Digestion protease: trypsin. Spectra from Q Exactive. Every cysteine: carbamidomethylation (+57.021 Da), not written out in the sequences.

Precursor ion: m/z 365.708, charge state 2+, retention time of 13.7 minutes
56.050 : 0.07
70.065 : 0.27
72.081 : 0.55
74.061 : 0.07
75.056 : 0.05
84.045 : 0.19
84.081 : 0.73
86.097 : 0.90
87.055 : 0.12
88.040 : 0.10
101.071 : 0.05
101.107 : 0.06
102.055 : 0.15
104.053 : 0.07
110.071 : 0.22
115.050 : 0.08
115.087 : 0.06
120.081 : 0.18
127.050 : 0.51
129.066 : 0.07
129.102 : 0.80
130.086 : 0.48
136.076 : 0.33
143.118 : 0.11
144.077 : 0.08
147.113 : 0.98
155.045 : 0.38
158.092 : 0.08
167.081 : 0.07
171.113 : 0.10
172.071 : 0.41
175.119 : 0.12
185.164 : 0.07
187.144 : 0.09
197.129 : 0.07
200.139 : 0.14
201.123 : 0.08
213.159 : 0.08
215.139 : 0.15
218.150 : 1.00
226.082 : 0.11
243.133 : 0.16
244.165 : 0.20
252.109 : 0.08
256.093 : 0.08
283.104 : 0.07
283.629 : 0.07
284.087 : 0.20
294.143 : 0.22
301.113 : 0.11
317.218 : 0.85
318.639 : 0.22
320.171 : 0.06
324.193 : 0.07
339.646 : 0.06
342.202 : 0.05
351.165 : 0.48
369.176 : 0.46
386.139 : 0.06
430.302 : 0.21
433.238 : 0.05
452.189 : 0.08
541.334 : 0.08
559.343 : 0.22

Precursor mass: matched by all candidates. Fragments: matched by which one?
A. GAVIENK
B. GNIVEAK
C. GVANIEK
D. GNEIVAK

Selected: D, GNEIVAK. Matched b and y fragment ions: 2 for A, 4 for B, 1 for C and 7 for D.

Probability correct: 99%
Explained peaks: 72.081 is immonium V, 84.045 is immonium E-18, 84.081 is immonium K-17, 86.097 is immonium L/I, 87.055 is immonium N, 101.107 is immonium K, 102.055 is immonium E, 129.102 is y1-18, 130.086 is y1-17, 143.118 is int(VA-28), 144.077 is a2, 147.113 is y1, 155.045 is b2-17, 171.113 is int(VA), 172.071 is b2, 185.164 is int(IV-28), 200.139 is y2-18, 201.123 is y2-17, 213.159 is int(IV), 215.139 is int(EI-28), 218.150 is y2, 243.133 is int(EI), 283.104 is b3-18, 284.087 is b3-17, 301.113 is b3, 317.218 is y3, 324.193 is int(EIV-18), 342.202 is int(EIV), 430.302 is y4, 541.334 is y5-18, 559.343 is y5